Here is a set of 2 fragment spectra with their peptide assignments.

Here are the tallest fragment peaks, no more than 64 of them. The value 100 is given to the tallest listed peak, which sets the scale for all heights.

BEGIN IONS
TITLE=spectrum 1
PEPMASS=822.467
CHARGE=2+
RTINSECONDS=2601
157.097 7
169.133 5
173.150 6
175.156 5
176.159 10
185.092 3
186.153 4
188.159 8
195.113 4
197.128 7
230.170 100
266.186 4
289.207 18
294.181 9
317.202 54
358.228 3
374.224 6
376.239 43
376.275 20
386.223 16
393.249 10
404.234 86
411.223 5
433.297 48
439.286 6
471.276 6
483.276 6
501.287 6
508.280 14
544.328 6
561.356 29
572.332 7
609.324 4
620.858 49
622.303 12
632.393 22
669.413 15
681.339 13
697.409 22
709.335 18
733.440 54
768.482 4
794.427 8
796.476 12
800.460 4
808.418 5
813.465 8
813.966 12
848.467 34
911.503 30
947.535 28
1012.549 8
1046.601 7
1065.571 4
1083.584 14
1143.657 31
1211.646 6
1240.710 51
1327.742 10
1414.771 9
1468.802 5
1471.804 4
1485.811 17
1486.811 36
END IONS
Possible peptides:
* [TMT6plex]-SSPPVVDTAQGK[TMT6plex]: 99%
Calculated mass: 1642.9296 Da | Bond coverage: 11 of 11 | Order not fixed by the main ion series: none
Assignments: internal-SP-CO (157.097); internal-PV-CO (169.133); internal-SP (185.092); internal-PP (195.113); internal-PV (197.128); whole tag (230.170); a(1) (289.207); internal-PPV (294.181); b(1) (317.202); a(2) (376.239); y(1) (376.275); b(2)-H2O (386.223); internal-PPVV (393.249); b(2) (404.234); internal-PVVD (411.223); y(2) (433.297); b(3)-H2O (483.276); b(3) (501.287); internal-PPVVD (508.280); y(3)-NH3 (544.328); y(3) (561.356); y(9)++ (572.332); internal-PPVVDT (609.324); y(10)++ (620.858); y(4) (632.393); a(5) (669.413); b(5) (697.409); y(5) (733.440); a(6) (768.482); b(6) (796.476); p-H2O++ (813.465); p-NH3++ (813.966); y(6) (848.467); b(7) (911.503); y(7) (947.535); b(8) (1012.549); y(8) (1046.601); b(9)-H2O (1065.571); b(9) (1083.584); y(9) (1143.657); b(10) (1211.646); y(10) (1240.710); y(11) (1327.742)

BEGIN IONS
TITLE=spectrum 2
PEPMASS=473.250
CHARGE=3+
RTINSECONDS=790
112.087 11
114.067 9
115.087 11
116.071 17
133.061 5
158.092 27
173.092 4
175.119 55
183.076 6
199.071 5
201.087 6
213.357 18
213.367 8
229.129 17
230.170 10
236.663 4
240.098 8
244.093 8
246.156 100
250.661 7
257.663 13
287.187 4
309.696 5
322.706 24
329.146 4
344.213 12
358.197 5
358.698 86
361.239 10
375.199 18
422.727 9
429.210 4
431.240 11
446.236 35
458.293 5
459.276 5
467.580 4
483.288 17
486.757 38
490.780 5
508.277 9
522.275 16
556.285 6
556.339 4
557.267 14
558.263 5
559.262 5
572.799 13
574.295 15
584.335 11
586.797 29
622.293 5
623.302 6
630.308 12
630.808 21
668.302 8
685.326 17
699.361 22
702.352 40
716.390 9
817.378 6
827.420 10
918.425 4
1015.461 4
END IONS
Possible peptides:
* [TMT6plex]-GERAGSGQPSSR: 85%
Calculated mass: 1416.7272 Da | Bond coverage: 3 of 11 | Order not fixed by the main ion series: G1-G7, P9-S11
Assignments: imm R-NH3 (112.087); y(1)-NH3 (158.092); y(1) (175.119); whole tag (230.170); b(7)++ (422.727); y(4)-NH3 (429.210); y(4) (446.236); b(8)++ (486.757); y(5)-H2O (556.285); y(5)-NH3 (557.267); y(5)-NH3 isotope (558.263); y(5) (574.295); b(7)-NH3 (827.420)

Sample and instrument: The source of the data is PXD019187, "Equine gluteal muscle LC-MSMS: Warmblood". The origin of the sample is Equus caballus. The study asks which molecular changes drive myofibrillar myopathy (MFM) in Warmblood horses. Gluteus medius biopsies from 5 MFM and 4 control Warmblood horses were profiled by TMT10 quantitative proteomics alongside a separate mRNA-seq dataset. Snap-frozen gluteal muscle in RIPA buffer; FASP trypsin digest; C18 desalting; TMT10 labelling, pooled; OFFGEL fractionation into 12 fractions; EASY-nLC 1200 C18 nano-LC; Q Exactive HF-X, top 20 HCD. Digestion: trypsin.